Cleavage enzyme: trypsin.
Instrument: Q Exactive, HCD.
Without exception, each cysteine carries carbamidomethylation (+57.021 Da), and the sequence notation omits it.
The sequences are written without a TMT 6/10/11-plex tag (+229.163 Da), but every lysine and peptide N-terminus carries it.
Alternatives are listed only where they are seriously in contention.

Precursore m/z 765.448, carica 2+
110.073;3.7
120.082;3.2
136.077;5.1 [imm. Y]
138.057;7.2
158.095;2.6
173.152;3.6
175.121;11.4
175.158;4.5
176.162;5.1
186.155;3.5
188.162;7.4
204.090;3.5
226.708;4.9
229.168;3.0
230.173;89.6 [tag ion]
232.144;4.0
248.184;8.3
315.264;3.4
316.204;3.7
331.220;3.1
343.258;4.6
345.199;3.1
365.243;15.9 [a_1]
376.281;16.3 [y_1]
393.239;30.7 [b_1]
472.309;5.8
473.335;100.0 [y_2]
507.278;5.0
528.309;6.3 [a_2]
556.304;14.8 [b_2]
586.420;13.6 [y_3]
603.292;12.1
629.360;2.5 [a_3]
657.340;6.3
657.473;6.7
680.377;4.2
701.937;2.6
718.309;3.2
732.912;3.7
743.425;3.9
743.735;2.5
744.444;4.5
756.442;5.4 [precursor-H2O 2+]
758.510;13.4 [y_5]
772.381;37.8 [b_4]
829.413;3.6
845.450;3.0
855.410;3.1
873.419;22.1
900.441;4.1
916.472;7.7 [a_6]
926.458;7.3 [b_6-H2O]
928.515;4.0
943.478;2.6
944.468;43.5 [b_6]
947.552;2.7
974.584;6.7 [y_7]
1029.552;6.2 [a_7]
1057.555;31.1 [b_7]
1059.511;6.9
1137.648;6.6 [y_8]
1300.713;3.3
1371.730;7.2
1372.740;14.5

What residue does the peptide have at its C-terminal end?
Lysine [K].

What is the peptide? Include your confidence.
{"YYTDTALPK": "99%"}

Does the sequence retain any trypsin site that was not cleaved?
Count: 0.